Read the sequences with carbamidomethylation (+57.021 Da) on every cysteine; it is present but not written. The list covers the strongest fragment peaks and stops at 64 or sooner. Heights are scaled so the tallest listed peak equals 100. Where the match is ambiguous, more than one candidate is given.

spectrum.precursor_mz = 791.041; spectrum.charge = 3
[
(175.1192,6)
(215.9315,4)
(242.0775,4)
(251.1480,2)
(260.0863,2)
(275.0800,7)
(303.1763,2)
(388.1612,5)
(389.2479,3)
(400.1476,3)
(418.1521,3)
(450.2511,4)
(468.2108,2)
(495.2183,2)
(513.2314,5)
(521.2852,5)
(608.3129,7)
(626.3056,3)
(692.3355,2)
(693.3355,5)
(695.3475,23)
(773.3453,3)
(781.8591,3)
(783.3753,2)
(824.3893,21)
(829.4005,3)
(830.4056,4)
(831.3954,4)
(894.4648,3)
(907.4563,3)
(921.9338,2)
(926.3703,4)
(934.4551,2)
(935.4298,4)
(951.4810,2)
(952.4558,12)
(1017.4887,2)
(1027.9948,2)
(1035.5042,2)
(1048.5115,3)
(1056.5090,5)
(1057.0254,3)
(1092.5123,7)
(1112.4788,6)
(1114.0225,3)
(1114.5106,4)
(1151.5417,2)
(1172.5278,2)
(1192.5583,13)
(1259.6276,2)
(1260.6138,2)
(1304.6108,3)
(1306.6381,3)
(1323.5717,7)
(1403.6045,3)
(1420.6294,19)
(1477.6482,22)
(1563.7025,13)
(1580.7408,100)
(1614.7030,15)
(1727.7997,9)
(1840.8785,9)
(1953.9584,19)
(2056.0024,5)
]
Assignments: y1 at 175.1192 | b3-H2O at 242.0775 | internal LH at 251.1480 | b3 at 260.0863 | internal NC at 275.0800 | y2 at 303.1763 | b5-H2O at 400.1476 | b5 at 418.1521 | y3 at 450.2511 | y8-NH3 2+ at 468.2108 | b6-H2O at 513.2314 | y4 at 521.2852 | y5 at 608.3129 | b7-H2O at 626.3056 | y6 at 695.3475 | y7 at 824.3893 | b9 at 894.4648 | y8-NH3 at 935.4298 | b10 at 951.4810 | y8 at 952.4558 | y18 2+ at 1027.9948 | y19 2+ at 1056.5090 | y9 at 1112.4788 | y20 2+ at 1114.0225 | b13 at 1259.6276 | y11 at 1323.5717 | y12-NH3 at 1403.6045 | y12 at 1420.6294 | y13 at 1477.6482 | y14 at 1614.7030 | y15 at 1727.7997 | y16 at 1840.8785 | y17 at 1953.9584
Putative peptide: GSDGTLLLHGPPNCQESSAFQR
Probability: 0.99
Mods: only the fixed ones | Formula: C99H155N31O35S | Explained intensity: 53% | Backbone bonds with an ion: 19 of 21 | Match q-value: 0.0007

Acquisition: This sample is of Danio rerio origin. Experimental condition: material: regenerating mandible tissue. Digestion: trypsin. These spectra were measured on Q Exactive HF. Charge deconvolution was applied to those fragments whose charge was readable.